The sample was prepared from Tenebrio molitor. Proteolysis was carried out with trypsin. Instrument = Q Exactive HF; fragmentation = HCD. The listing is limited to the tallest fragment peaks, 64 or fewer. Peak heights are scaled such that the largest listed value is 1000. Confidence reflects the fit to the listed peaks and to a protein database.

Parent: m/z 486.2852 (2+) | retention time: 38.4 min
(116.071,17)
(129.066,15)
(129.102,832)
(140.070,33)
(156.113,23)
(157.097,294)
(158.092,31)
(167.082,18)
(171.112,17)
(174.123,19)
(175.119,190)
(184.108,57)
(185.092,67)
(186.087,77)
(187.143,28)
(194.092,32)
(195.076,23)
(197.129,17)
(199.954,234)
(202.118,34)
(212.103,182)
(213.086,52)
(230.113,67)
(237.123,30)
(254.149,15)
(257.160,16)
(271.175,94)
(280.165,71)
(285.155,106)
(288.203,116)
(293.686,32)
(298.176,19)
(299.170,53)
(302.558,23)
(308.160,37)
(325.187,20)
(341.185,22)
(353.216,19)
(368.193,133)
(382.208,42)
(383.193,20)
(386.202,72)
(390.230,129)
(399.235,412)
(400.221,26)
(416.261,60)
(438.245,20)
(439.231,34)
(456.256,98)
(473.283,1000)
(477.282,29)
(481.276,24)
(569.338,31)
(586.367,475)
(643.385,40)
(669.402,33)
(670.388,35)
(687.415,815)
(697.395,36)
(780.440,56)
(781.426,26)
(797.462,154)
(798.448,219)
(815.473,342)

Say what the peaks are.
129.102 is a2; 157.097 is b2; 158.092 is y1-NH3; 171.112 is IG internal; 175.119 is y1; 186.087 is GQ internal; 202.118 is QT-CO internal; 212.103 is QT-H2O internal; 230.113 is QT internal; 257.160 is a3; 271.175 is y2-NH3; 285.155 is b3; 288.203 is y2; 293.686 is y5(2+); 299.170 is IGQ internal; 368.193 is b4-H2O; 386.202 is b4; 399.235 is y3-NH3; 400.221 is QTIG internal; 416.261 is y3; 456.256 is y4-NH3; 473.283 is y4; 477.282 is precursor-H2O(2+); 481.276 is b5-H2O; 569.338 is y5-NH3; 586.367 is y5; 669.402 is y6-H2O; 670.388 is y6-NH3; 687.415 is y6; 798.448 is y7-NH3; 815.473 is y7

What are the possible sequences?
{"GVQTIGQLR": "99%"}

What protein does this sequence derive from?
56 kDa early-staged encapsulation-inducing protein (enp-2, Q9Y1W6), residues 489 to 497.